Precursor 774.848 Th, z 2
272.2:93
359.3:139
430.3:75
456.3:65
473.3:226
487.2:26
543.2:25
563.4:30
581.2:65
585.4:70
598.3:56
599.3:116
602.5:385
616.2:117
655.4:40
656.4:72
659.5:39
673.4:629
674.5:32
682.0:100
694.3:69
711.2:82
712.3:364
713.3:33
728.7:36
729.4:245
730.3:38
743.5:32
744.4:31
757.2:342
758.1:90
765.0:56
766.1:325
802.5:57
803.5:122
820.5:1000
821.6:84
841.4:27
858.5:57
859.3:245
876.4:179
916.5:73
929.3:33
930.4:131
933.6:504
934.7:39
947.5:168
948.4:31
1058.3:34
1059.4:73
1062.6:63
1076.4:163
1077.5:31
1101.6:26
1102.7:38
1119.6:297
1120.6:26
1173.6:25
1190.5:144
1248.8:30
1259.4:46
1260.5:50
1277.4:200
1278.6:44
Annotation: 272.2 = y2 +PR, 359.3 = y3 +S, 473.3 = y4 +N, 602.5 = y5 +E, 673.4 = y6 +A, 820.5 = y7 +F, 933.6 = y8 +I, 1062.6 = y9 +E, 1119.6 = y10 +G, 1248.8 = y11 +E, 682.0 = y12 2+ +N, 430.3 = b4, 487.2 = b5 +G, 616.2 = b6 +E, 729.4 = b7 +I, 876.4 = b8 +F, 947.5 = b9 +A, 1076.4 = b10 +E, 1190.5 = b11 +N, 1277.4 = b12 +S, 456.3 = y4-NH3, 585.4 = y5-NH3, 655.4 = y6-H2O, 656.4 = y6-NH3, 802.5 = y7-H2O, 803.5 = y7-NH3, 916.5 = y8-NH3, 1101.6 = y10-H2O, 598.3 = b6-H2O, 599.3 = b6-NH3, 712.3 = b7-NH3, 858.5 = b8-H2O, 859.3 = b8-NH3, 930.4 = b9-NH3, 1173.6 = b11-NH3, 1260.5 = b12-NH3, 766.1 = p-H2O 2+, 674.5 = y6 isotope, 713.3 = b7-NH3 isotope, 730.3 = b7 isotope, 821.6 = y7 isotope, 934.7 = y8 isotope, 948.4 = b9 isotope, 1077.5 = b10 isotope, 1120.6 = y10 isotope, 1278.6 = b12 isotope
Peptide: ADNEGEIFAENSPR
Certainty: 0.99
Modified residues: none
Monoisotopic mass: 1547.6852 Da
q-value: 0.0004
Precursor neutral mass: 1547.681 Da

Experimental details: Source species: Bacteroides thetaiotaomicron. Sample details: strain: 3731. Digestion of the proteins employed trypsin. Recorded with CID fragmentation (instrument: LTQ Orbitrap Classic). The fragment scans are low resolution (about ±0.5 m/z).